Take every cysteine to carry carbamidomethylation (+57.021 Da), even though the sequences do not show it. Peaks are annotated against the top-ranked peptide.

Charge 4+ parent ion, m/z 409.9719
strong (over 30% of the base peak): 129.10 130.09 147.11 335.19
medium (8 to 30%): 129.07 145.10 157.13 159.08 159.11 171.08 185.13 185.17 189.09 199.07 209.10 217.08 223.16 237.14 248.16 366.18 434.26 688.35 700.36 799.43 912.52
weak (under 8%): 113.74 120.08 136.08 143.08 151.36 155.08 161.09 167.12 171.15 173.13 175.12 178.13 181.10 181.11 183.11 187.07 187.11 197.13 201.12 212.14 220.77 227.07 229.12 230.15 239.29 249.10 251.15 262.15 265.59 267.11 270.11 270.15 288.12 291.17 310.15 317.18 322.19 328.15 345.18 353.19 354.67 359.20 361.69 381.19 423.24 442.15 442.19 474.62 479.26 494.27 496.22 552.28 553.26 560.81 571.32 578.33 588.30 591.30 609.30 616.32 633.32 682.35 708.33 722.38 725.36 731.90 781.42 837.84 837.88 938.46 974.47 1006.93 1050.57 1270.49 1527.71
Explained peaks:
| m/z | ion |
|---|---|
| 147.11 | y(1) +K |
| 248.16 | y(2) +T |
| 335.19 | y(3) +S |
| 434.26 | y(4) +V |
| 571.32 | y(5) +H |
| 700.36 | y(6) +E |
| 799.43 | y(7) +V |
| 912.52 | y(8) +I |
| 560.81 | y(10)^2 +AH |
| 230.15 | b(2) +KT |
| 345.18 | b(3) +D |
| 588.30 | b(6) +ATA |
| 725.36 | b(7) +H |
| 129.10 | y(1)-H2O |
| 130.09 | y(1)-NH3 |
| 682.35 | y(6)-H2O |
| 781.42 | y(7)-H2O |
| 212.14 | b(2)-H2O |
| 328.15 | b(3)-NH3 |
| 708.33 | b(7)-NH3 |
| 354.67 | b(7)-NH3^2 |
| 317.18 | a(3) |
| 270.11 | internal-TDA-H2O |
| 288.12 | internal-TDA |
| 310.15 | internal-TAH |
| 322.19 | internal-AHI |
| 366.18 | internal-VEH |
| 381.19 | internal-ATAH |
| 423.24 | internal-TAHI |
| 479.26 | internal-HIVE |
Suggested sequence: KTDATAHIVEHVSTK
Assignment confidence: confident
Elemental formula: C70H117N21O24; Calculated mass: 1635.8580 Da; Precursor error: +0.3 ppm; Matched intensity: 51%; Cleavages seen: 12 of 14; Observed mass: 1635.858 Da; Order not shown by the fragments: K1-T2, A4-T5

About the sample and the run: The enzyme used for digestion was trypsin. Mass spectrometer used: Q Exactive.